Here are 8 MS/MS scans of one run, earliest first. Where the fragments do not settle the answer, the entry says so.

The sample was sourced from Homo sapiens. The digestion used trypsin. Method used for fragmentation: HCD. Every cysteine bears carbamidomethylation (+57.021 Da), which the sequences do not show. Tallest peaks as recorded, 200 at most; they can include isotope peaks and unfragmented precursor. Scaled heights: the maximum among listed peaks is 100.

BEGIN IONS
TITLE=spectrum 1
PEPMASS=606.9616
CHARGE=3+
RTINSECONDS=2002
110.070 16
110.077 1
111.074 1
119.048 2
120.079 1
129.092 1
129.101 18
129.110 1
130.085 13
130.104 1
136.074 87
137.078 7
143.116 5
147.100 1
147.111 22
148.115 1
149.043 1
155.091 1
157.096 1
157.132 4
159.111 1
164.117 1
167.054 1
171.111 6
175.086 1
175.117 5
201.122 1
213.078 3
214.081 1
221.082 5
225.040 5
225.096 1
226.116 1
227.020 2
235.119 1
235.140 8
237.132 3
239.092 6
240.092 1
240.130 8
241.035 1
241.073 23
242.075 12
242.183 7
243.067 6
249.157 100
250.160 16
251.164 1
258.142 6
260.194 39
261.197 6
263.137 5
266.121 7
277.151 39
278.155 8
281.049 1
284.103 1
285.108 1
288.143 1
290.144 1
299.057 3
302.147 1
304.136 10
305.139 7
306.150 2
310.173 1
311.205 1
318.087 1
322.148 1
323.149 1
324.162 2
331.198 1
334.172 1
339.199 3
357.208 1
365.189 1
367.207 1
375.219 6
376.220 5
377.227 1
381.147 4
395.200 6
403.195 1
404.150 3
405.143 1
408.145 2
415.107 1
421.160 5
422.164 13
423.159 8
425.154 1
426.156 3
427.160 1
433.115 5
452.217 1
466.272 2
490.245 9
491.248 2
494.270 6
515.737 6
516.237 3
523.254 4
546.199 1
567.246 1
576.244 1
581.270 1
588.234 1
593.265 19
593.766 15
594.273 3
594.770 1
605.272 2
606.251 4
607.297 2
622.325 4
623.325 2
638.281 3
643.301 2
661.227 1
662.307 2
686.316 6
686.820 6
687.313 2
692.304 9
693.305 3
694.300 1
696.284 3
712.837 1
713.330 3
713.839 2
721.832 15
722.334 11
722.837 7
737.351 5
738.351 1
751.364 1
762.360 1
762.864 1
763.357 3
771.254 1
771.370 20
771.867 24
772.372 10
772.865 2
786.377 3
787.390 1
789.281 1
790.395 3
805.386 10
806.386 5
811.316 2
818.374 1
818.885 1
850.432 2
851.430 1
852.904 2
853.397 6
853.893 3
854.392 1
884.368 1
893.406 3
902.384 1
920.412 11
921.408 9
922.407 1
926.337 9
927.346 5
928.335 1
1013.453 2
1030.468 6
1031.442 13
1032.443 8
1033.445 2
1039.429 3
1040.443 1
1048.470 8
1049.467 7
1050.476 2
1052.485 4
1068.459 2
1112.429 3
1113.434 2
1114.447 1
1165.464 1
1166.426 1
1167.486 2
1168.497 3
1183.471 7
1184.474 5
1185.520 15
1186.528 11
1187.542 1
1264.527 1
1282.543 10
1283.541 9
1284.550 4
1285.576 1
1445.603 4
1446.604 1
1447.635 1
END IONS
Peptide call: IYVASVHQDLSDDDIK picked at isotope +1
Estimated confidence: probable, 90%
Observed mass: 1817.863 Da (M+1 peak)
Residues the ladder does not order: S5-V6
Marked peaks: 110.070 is Imm-H, 111.074 is Imm-H 13C, 129.101 is y1-H2O, 130.085 is y1-NH3, 130.104 is y1-H2O 13C, 136.074 is Imm-Y, 137.078 is Imm-Y 13C, 143.116 is VA-CO internal, 147.111 is y1, 148.115 is y1 13C, 171.111 is VA internal, 201.122 is LS internal, 235.140 is YV-CO internal, 237.132 is VH internal, 240.130 is VAS-H2O internal, 242.183 is y2-H2O, 249.157 is a2, 250.160 is a2 13C, 251.164 is a2 13C2, 258.142 is VAS internal, 260.194 is y2, 261.197 is y2 13C, 263.137 is YV internal, 266.121 is HQ internal, 277.151 is b2, 278.155 is b2 13C, 306.150 is SVH-H2O internal, 318.087 is SDD internal, 324.162 is SVH internal, 334.172 is YVA internal, 357.208 is y3-H2O, 365.189 is VHQ internal, 375.219 is y3, 381.147 is HQD internal, 395.200 is ASVH internal, 403.195 is y7^2, 433.115 is SDDD internal, 452.217 is SVHQ internal, 490.245 is y4, 491.248 is y4 13C, 515.737 is y9-H2O^2, 516.237 is y9-H2O^2 13C, 593.265 is y10^2, 593.766 is y10^2 13C, 594.273 is y10^2 13C2, 594.770 is y10^2 13C3, 605.272 is y5, 686.316 is y12^2, 686.820 is y12^2 13C, 692.304 is y6, 693.305 is y6 13C, 713.330 is b13-H2O^2, 721.832 is y13^2, 722.334 is y13^2 13C, 722.837 is y13^2 13C2, 762.360 is y14-H2O^2, 762.864 is y14-H2O^2 13C, 771.370 is y14^2, 771.867 is y14^2 13C, 772.372 is y14^2 13C2, 805.386 is y7, 806.386 is y7 13C, 852.904 is y15^2, 920.412 is y8, 921.408 is y8 13C, 922.407 is y8 13C2, 1031.442 is y9-NH3, 1032.443 is y9-NH3 13C, 1033.445 is y9-NH3 13C2, 1048.470 is y9, 1049.467 is y9 13C, 1050.476 is y9 13C2, 1168.497 is y10-NH3, 1185.520 is y10, 1186.528 is y10 13C, 1187.542 is y10 13C2

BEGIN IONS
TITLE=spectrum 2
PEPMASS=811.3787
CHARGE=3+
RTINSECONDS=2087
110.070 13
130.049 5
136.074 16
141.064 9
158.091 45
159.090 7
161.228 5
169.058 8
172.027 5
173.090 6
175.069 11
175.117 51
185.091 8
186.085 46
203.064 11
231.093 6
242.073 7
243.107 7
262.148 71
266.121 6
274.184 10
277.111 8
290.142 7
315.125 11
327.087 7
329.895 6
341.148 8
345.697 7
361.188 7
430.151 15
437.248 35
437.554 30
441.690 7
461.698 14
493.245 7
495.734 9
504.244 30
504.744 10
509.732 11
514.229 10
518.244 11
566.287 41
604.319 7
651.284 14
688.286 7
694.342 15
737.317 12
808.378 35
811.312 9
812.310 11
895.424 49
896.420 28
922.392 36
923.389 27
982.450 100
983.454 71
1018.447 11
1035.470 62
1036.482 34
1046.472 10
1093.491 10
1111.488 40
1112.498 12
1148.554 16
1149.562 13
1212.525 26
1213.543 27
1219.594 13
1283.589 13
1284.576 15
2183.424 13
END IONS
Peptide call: NAEDVQHQILATESSNQEYVR picked at isotope +1
Estimated confidence: probable, 90%
Observed mass: 2431.114 Da (M+1 peak)
Residues the ladder does not order: N1-A2, V5-Q8
Marked peaks: 110.070 is Imm-H, 136.074 is Imm-Y, 158.091 is a2, 169.058 is b2-NH3, 173.090 is AT internal, 175.069 is SS internal, 175.117 is y1, 186.085 is b2, 231.093 is TE internal, 243.107 is NQ internal, 266.121 is QH internal, 274.184 is y2, 315.125 is b3, 430.151 is b4, 437.248 is y3, 461.698 is b8^2, 493.245 is VQHQ internal, 509.732 is b9-NH3^2, 518.244 is b9^2, 566.287 is y4, 694.342 is y5, 808.378 is y6, 895.424 is y7, 896.420 is y7 13C, 922.392 is b8, 923.389 is b8 13C, 982.450 is y8, 983.454 is y8 13C, 1018.447 is b9-NH3, 1035.470 is b9, 1036.482 is b9 13C, 1093.491 is y9-H2O, 1111.488 is y9, 1112.498 is y9 13C, 1148.554 is b10, 1149.562 is b10 13C, 1212.525 is y10, 1219.594 is b11, 1283.589 is y11

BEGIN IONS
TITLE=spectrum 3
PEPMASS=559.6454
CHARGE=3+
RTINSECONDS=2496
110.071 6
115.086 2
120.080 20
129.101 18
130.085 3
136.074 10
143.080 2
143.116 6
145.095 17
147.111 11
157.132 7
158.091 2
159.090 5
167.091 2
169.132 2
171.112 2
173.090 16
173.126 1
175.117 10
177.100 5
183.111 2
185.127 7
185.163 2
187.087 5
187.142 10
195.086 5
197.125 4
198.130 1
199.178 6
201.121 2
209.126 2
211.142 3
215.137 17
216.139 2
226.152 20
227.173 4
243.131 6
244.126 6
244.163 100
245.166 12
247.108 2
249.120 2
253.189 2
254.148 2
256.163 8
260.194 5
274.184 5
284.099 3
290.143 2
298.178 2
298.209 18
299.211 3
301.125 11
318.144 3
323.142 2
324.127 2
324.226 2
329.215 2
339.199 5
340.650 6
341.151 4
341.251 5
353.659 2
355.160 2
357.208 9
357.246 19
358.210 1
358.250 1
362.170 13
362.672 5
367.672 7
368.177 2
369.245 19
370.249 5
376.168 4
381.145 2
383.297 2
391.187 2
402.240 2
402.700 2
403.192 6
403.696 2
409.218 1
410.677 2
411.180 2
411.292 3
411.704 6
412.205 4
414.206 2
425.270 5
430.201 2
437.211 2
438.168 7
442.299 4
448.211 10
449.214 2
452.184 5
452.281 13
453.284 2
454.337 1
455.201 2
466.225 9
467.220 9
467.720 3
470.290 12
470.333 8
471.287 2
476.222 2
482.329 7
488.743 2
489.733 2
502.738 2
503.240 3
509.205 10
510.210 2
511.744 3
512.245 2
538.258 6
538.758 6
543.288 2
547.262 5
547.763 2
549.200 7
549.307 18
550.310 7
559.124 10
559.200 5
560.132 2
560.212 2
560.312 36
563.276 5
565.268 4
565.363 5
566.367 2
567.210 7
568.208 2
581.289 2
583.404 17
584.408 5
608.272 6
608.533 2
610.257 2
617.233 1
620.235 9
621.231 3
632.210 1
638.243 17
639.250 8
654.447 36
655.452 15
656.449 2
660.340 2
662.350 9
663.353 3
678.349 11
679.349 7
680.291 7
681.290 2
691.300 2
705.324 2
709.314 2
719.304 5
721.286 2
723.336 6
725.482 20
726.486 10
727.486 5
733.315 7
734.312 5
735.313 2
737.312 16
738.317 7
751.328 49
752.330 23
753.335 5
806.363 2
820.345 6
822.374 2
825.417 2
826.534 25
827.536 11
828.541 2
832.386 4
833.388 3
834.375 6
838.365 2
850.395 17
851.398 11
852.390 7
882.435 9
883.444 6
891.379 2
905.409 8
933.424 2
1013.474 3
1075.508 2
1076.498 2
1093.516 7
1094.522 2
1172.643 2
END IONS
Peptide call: IEGHQDAVTAALLIPK picked at isotope +1
Estimated confidence: probable, 90%
Observed mass: 1675.914 Da (M+1 peak)
Residues the ladder does not order: I1-E2, G3-H4
Marked peaks: 110.071 is Imm-H, 129.101 is y1-H2O, 130.085 is y1-NH3, 147.111 is y1, 215.137 is a2, 216.139 is a2 13C, 226.152 is y2-H2O, 243.131 is b2, 244.126 is TAA internal, 244.163 is y2, 245.166 is y2 13C, 256.163 is AAL internal, 298.209 is ALL internal, 299.211 is ALL internal 13C, 323.142 is GHQ internal, 324.127 is EGH internal, 324.226 is LIP internal, 340.650 is b6^2, 341.151 is b6^2 13C, 357.208 is TAAL internal, 357.246 is y3, 358.210 is TAAL internal 13C, 358.250 is y3 13C, 369.245 is AALL internal, 370.249 is AALL internal 13C, 376.168 is b7^2, 381.145 is HQD internal, 409.218 is a4, 411.292 is ALLI internal, 437.211 is b4, 438.168 is GHQD internal, 452.184 is EGHQ internal, 467.220 is b9-H2O^2, 467.720 is b9-H2O^2 13C, 470.333 is y4, 476.222 is b9^2, 502.738 is b10-H2O^2, 503.240 is b10-H2O^2 13C, 511.744 is b10^2, 512.245 is b10^2 13C, 538.258 is b11-H2O^2, 538.758 is b11-H2O^2 13C, 547.262 is b11^2, 547.763 is b11^2 13C, 565.268 is b5, 654.447 is y6, 655.452 is y6 13C, 660.340 is b13^2, 680.291 is b6, 681.290 is b6 13C, 723.336 is a7, 725.482 is y7, 726.486 is y7 13C, 727.486 is y7 13C2, 733.315 is b7-H2O, 734.312 is b7-H2O 13C, 735.313 is b7-H2O 13C2, 751.328 is b7, 752.330 is b7 13C, 753.335 is b7 13C2, 826.534 is y8, 827.536 is y8 13C, 828.541 is y8 13C2, 832.386 is b8-H2O, 833.388 is b8-H2O 13C, 850.395 is b8, 851.398 is b8 13C, 933.424 is b9-H2O, 1075.508 is b11-H2O, 1076.498 is b11-NH3, 1093.516 is b11, 1094.522 is b11 13C

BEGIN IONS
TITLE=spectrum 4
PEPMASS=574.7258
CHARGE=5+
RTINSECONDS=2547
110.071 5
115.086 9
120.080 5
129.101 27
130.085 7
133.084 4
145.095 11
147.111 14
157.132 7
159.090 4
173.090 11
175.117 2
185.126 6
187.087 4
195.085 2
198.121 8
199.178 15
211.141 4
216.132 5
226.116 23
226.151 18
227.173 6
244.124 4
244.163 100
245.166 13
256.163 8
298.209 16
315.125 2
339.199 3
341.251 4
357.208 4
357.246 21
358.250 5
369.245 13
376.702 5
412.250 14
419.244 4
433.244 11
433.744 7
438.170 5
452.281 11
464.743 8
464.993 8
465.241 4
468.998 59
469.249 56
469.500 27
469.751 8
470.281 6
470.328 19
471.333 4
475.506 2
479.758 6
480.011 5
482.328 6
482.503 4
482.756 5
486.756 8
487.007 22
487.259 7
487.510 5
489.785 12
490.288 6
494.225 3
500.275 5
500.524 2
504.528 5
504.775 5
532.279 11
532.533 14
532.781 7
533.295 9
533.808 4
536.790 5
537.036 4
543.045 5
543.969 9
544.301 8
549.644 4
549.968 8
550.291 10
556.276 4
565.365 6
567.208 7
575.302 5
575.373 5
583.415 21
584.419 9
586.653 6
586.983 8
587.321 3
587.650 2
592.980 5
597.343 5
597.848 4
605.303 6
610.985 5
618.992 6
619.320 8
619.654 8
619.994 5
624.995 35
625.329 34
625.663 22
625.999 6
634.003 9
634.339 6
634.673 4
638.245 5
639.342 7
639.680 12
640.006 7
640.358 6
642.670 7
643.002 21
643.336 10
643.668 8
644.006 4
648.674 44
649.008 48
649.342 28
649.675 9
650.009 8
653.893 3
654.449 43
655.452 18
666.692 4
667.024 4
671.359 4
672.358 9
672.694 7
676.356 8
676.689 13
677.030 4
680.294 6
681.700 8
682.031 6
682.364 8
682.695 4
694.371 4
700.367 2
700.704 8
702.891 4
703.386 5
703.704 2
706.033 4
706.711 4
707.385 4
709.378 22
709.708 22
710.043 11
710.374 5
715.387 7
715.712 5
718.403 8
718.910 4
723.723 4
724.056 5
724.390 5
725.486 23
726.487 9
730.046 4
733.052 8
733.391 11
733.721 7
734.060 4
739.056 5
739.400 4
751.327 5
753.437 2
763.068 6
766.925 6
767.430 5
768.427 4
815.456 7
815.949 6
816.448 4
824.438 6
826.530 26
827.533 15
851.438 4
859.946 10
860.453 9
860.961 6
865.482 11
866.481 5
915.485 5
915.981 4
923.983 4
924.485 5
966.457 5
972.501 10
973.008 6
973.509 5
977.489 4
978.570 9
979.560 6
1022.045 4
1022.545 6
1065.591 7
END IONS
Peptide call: PQSSRPVLLSKIEGHQDAVTAALLIPK picked at isotope +1
Estimated confidence: possible, 45%
Other contenders: PQSSRPVLLSKIEGHQ[Deamidated]DAVTAALLIPK (possible, 40%)
Observed mass: 2868.593 Da (M+1 peak)
Marked peaks, assuming the first: 110.071 is Imm-H, 129.101 is y1-H2O, 130.085 is y1-NH3, 145.095 is TA-CO internal, 147.111 is y1, 157.132 is AL-CO internal, 173.090 is TA internal, 185.126 is AL internal, 195.085 is GH internal, 198.121 is a2, 199.178 is LL-CO internal, 211.141 is IP internal, 216.132 is SK internal, 226.116 is b2, 226.151 is y2-H2O, 227.173 is LL internal, 244.124 is TAA internal, 244.163 is y2, 245.166 is y2 13C, 256.163 is AAL internal, 298.209 is ALL internal, 315.125 is QDA internal, 357.208 is TAAL internal, 357.246 is y3, 358.250 is y3 13C, 369.245 is AALL internal, 376.702 is b7^2, 433.244 is b8^2, 433.744 is b8^2 13C, 438.170 is GHQD internal, 470.328 is y4, 471.333 is y4 13C, 489.785 is b9^2, 490.288 is b9^2 13C, 533.295 is b10^2, 543.969 is b15^3, 544.301 is b15^3 13C, 556.276 is b5, 583.415 is y5, 584.419 is y5 13C, 586.653 is b16^3, 586.983 is b16^3 13C, 587.321 is b16^3 13C2, 587.650 is b16^3 13C3, 597.343 is b11^2, 597.848 is b11^2 13C, 624.995 is b17^3, 625.329 is b17^3 13C, 625.663 is b17^3 13C2, 625.999 is b17^3 13C3, 648.674 is b18^3, 649.008 is b18^3 13C, 649.342 is b18^3 13C2, 649.675 is b18^3 13C3, 653.893 is b12^2, 654.449 is y6, 655.452 is y6 13C, 681.700 is b19^3, 682.031 is b19^3 13C, 682.364 is b19^3 13C2, 682.695 is b19^3 13C3, 715.387 is b20^3, 718.403 is b13^2, 718.910 is b13^2 13C, 725.486 is y7, 726.487 is y7 13C, 739.056 is b21^3, 815.456 is b15^2, 826.530 is y8, 827.533 is y8 13C, 865.482 is b8, 866.481 is b8 13C, 972.501 is b18^2, 973.008 is b18^2 13C, 973.509 is b18^2 13C2, 978.570 is b9, 1022.045 is b19^2, 1022.545 is b19^2 13C, 1065.591 is b10

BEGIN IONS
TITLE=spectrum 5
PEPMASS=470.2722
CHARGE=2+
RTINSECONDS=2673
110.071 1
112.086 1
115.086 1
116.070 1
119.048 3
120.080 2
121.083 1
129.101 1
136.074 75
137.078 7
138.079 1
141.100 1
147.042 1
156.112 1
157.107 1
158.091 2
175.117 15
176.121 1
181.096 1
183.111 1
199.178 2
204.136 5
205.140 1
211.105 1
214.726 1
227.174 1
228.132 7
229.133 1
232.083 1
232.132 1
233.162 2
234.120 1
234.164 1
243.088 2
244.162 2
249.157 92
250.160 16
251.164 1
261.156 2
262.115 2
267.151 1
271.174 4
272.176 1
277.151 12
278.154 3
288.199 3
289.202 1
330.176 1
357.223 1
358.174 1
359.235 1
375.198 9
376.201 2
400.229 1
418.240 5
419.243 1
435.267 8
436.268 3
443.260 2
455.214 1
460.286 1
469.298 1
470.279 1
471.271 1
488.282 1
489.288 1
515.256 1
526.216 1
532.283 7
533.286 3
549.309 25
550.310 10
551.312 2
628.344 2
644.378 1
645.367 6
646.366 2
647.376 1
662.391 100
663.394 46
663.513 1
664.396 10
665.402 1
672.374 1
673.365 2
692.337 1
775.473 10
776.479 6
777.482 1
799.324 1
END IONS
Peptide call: YILNFLR picked at isotope +1
Estimated confidence: probable, 90%
Observed mass: 938.530 Da (M+1 peak)
Residues the ladder does not order: none
Marked peaks: 112.086 is Imm-R-NH3, 120.080 is Imm-F, 121.083 is Imm-F 13C, 136.074 is Imm-Y, 137.078 is Imm-Y 13C, 138.079 is Imm-Y 13C2, 157.107 is y1-H2O, 158.091 is y1-NH3, 175.117 is y1, 176.121 is y1 13C, 199.178 is IL-CO internal, 227.174 is IL internal, 228.132 is LN internal, 229.133 is LN internal 13C, 233.162 is FL-CO internal, 234.120 is NF-CO internal, 234.164 is FL-CO internal 13C, 249.157 is a2, 250.160 is a2 13C, 251.164 is a2 13C2, 261.156 is FL internal, 262.115 is NF internal, 271.174 is y2-NH3, 272.176 is y2-NH3 13C, 277.151 is b2, 278.154 is b2 13C, 288.199 is y2, 289.202 is y2 13C, 375.198 is LNF internal, 376.201 is LNF internal 13C, 418.240 is y3-NH3, 419.243 is y3-NH3 13C, 435.267 is y3, 436.268 is y3 13C, 488.282 is ILNF internal, 489.288 is ILNF internal 13C, 532.283 is y4-NH3, 533.286 is y4-NH3 13C, 549.309 is y4, 550.310 is y4 13C, 551.312 is y4 13C2, 645.367 is y5-NH3, 646.366 is y5-NH3 13C, 662.391 is y5, 663.394 is y5 13C, 664.396 is y5 13C2, 665.402 is y5 13C3, 775.473 is y6, 776.479 is y6 13C, 777.482 is y6 13C2

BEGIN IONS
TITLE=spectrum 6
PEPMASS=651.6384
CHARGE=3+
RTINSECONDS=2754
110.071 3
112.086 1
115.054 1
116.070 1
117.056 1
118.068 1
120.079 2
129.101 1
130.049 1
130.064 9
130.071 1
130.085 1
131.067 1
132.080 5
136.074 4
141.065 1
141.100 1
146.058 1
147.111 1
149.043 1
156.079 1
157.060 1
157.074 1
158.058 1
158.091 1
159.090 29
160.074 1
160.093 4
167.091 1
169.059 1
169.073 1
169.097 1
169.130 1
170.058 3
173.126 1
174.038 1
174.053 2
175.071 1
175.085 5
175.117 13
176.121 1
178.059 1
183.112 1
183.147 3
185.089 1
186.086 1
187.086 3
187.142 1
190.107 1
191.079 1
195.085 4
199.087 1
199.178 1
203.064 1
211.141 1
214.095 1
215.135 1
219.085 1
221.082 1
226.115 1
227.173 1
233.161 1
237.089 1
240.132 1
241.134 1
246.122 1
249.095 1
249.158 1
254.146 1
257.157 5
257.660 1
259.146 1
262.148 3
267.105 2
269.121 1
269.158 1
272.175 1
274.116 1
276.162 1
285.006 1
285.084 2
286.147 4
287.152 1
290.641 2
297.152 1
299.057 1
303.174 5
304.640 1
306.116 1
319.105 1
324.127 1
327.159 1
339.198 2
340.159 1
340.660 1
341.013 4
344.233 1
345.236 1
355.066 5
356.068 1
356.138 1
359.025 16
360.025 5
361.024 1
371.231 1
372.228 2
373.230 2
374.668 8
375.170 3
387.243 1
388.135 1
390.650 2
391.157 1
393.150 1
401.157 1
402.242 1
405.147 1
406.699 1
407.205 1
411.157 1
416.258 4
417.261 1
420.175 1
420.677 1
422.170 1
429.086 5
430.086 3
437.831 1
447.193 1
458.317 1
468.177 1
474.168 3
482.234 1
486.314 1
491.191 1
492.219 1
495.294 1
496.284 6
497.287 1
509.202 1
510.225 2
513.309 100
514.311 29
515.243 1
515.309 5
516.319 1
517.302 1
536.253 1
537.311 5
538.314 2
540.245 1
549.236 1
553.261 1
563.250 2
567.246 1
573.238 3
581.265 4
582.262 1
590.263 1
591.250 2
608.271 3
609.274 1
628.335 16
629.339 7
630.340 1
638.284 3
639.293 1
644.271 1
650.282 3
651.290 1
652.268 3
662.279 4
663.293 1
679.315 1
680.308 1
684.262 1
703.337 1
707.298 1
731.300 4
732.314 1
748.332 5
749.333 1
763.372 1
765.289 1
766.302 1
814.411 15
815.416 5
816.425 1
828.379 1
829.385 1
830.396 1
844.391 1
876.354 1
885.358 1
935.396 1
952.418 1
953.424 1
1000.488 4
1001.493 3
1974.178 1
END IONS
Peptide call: [Acetyl]-GHEGSVACLWWDPIQR
Estimated confidence: confident, 99%
Observed mass: 1951.893 Da
Residues the ladder does not order: G1-L9
Marked peaks: 110.071 is Imm-H, 112.086 is Imm-R-NH3, 158.091 is y1-NH3, 159.090 is Imm-W, 160.093 is Imm-W 13C, 175.117 is y1, 176.121 is y1 13C, 183.147 is PI-CO internal, 211.141 is PI internal, 219.085 is b2-H2O, 249.095 is HE-H2O internal, 257.157 is y4^2, 257.660 is y4^2 13C, 267.105 is HE internal, 286.147 is y2-NH3, 287.152 is y2-NH3 13C, 303.174 is y2, 306.116 is HEG-H2O internal, 324.127 is HEG internal, 339.198 is PIQ internal, 405.147 is b4-H2O, 411.157 is HEGS internal, 416.258 is y3, 417.261 is y3 13C, 496.284 is y4-NH3, 497.287 is y4-NH3 13C, 513.309 is y4, 514.311 is y4 13C, 515.309 is y4 13C2, 591.250 is b6-H2O, 628.335 is y5, 629.339 is y5 13C, 630.340 is y5 13C2, 662.279 is b7-H2O, 814.411 is y6, 815.416 is y6 13C, 816.425 is y6 13C2, 935.396 is b9-H2O, 1000.488 is y7, 1001.493 is y7 13C

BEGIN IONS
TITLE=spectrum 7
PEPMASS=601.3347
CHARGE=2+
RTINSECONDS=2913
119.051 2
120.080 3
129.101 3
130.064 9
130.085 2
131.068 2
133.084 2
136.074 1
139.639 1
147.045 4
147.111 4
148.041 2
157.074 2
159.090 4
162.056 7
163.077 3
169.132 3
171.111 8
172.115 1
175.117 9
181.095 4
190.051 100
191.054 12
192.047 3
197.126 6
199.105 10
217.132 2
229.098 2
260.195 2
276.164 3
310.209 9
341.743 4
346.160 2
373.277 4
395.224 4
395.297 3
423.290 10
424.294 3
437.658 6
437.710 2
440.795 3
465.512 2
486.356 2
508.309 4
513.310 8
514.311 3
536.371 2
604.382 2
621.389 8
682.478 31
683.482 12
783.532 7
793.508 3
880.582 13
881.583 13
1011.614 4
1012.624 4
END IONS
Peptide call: [Carbamyl]-M[Oxidation]MPTPVILLK
Estimated confidence: probable, 90%
Other contenders: [Carbamyl]-MM[Oxidation]PTPVILLK (unlikely, 10%)
Observed mass: 1200.655 Da
Residues the ladder does not order: P5-V6
Marked peaks, assuming the first: 129.101 is y1-H2O, 130.085 is y1-NH3, 147.111 is y1, 260.195 is y2, 310.209 is PVI internal, 341.743 is y6^2, 373.277 is y3, 395.224 is PTPV internal, 423.290 is PVIL internal, 424.294 is PVIL internal 13C, 440.795 is y8^2, 486.356 is y4, 508.309 is PTPVI internal, 536.371 is PVILL internal, 621.389 is PTPVIL internal, 682.478 is y6, 683.482 is y6 13C, 783.532 is y7, 880.582 is y8, 881.583 is y8 13C, 1011.614 is y9, 1012.624 is y9 13C

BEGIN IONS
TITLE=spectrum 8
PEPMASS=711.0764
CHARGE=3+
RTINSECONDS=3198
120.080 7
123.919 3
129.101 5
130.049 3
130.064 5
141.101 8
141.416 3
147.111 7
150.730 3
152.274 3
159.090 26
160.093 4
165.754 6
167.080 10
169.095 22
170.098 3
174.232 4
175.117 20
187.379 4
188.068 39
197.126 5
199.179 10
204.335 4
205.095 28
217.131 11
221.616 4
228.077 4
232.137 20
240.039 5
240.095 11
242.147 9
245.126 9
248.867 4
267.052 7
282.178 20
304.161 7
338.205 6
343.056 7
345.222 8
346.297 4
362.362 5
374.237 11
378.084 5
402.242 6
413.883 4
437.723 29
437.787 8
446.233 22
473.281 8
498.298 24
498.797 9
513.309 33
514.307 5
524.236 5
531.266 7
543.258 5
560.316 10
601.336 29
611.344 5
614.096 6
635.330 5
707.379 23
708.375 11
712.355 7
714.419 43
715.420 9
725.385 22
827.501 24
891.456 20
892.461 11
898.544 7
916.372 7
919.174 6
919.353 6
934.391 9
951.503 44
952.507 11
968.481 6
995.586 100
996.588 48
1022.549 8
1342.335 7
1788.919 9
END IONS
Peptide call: QIIQQNPSLLPALLQQIGR picked at isotope +1
Estimated confidence: probable, 90%
Observed mass: 2130.207 Da (M+1 peak)
Residues the ladder does not order: Q1-I2, I3-Q5, P7-L9
Marked peaks: 141.101 is PA-CO internal, 169.095 is PA internal, 170.098 is PA internal 13C, 175.117 is y1, 232.137 is y2, 242.147 is b2, 282.178 is LPA internal, 338.205 is b3-NH3, 345.222 is y3, 473.281 is y4, 498.298 is y9^2, 498.797 is y9^2 13C, 601.336 is y5, 611.344 is b5, 707.379 is b6-H2O, 708.375 is b6-H2O 13C, 714.419 is y6, 715.420 is y6 13C, 725.385 is b6, 827.501 is y7, 891.456 is b8-H2O, 892.461 is b8-H2O 13C, 898.544 is y8, 995.586 is y9, 996.588 is y9 13C, 1022.549 is b9